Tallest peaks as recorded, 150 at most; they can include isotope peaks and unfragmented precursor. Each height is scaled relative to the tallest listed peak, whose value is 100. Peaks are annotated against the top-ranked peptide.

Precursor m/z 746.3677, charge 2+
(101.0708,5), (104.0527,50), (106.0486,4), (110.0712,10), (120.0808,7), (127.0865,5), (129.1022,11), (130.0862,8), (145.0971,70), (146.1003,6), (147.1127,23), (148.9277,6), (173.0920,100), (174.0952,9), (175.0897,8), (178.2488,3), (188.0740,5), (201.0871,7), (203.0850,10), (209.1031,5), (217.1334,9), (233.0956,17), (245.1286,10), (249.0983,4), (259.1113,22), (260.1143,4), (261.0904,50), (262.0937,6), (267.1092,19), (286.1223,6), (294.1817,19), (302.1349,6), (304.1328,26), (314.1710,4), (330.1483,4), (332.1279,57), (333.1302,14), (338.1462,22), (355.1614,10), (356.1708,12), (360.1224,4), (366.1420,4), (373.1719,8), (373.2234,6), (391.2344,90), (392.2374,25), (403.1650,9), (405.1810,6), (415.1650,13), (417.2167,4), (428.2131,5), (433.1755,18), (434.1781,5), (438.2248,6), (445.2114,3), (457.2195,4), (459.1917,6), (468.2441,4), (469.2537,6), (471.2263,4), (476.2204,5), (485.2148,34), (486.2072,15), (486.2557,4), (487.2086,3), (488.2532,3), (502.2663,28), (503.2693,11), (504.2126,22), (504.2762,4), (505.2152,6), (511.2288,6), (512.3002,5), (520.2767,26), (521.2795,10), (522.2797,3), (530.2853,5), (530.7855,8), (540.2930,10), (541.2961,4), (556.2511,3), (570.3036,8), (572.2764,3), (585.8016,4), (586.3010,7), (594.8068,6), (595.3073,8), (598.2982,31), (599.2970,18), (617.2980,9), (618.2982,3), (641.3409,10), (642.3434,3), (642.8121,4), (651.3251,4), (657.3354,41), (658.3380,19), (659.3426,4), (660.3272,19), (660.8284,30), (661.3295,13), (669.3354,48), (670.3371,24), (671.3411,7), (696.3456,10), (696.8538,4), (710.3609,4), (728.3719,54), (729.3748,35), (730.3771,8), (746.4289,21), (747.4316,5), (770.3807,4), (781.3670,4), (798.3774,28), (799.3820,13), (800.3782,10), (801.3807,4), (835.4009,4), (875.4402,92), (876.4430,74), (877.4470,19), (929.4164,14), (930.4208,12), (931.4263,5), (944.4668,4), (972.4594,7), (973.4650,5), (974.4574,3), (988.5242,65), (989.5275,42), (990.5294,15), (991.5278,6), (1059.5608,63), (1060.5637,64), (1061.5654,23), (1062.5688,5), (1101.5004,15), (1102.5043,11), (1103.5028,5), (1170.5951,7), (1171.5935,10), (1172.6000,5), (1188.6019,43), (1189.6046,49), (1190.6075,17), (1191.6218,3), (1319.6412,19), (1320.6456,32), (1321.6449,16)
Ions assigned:
147.11,y1
294.18,y2
391.23,y3
520.28,y4
657.34,y5
728.37,y6
875.44,y7
438.22,y7++
988.52,y8
1059.56,y9
530.29,y9++
1188.60,y10
594.81,y10++
1319.64,y11
660.33,y11++
173.09,b2
304.13,b3
433.18,b4
504.21,b5
617.30,b6
835.40,b8
972.46,b9
1101.50,b10
129.10,y1-H2O
130.09,y1-NH3
373.22,y3-H2O
502.27,y4-H2O
710.36,y6-H2O
486.26,y8-NH3++
1170.60,y10-H2O
585.80,y10-H2O++
651.33,y11-H2O++
286.12,b3-H2O
415.17,b4-H2O
145.10,a2
405.18,a4
476.22,a5
944.47,a9
175.09,int. AM-CO
201.09,int. EA
203.09,int. AM
209.10,int. AH
217.13,int. PF-CO
233.10,int. ME-CO
245.13,int. PF
249.10,int. HE-H2O
261.09,int. ME
267.11,int. HE
314.17,int. EAL
332.13,int. AME
338.15,int. AHE
356.17,int. FAH
403.17,int. AMEA
445.21,int. MEAL
469.25,int. LFAH
485.21,int. FAHE
511.23,int. HEPF
104.05,Imm-M
110.07,Imm-H
120.08,Imm-F
146.10,a2 isotope
174.10,b2 isotope
262.09,int. ME isotope
333.13,int. AME isotope
392.24,y3 isotope
434.18,b4 isotope
503.27,y4-H2O isotope
504.28,y4-H2O 2nd isotope
505.22,b5 isotope
521.28,y4 isotope
522.28,y4 2nd isotope
595.31,y10++ isotope
618.30,b6 isotope
658.34,y5 isotope
659.34,y5 2nd isotope
660.83,y11++ isotope
661.33,y11++ 2nd isotope
729.37,y6 isotope
730.38,y6 2nd isotope
876.44,y7 isotope
877.45,y7 2nd isotope
973.47,b9 isotope
989.53,y8 isotope
990.53,y8 2nd isotope
991.53,y8 3rd isotope
1060.56,y9 isotope
1061.57,y9 2nd isotope
1062.57,y9 3rd isotope
1102.50,b10 isotope
1103.50,b10 2nd isotope
1189.60,y10 isotope
1190.61,y10 2nd isotope
Proposed sequence: TAMEALFAHEPFK
Match probability: 0.99
Modified residues: none; Formula: C69H102N16O19S; Monoisotopic mass: 1490.7228 Da; Mass error: -1.3 ppm; Matched intensity: 78%

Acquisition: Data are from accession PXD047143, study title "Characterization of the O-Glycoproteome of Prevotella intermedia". The sample under study is from Prevotella intermedia ATCC 25611 = DSM 20706. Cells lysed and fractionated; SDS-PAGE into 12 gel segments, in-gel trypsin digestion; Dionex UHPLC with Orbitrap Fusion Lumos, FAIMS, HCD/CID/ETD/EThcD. Sample conditions: strain: ATCC 25611. Protease: trypsin. Acquisition instrument: Orbitrap Fusion Lumos.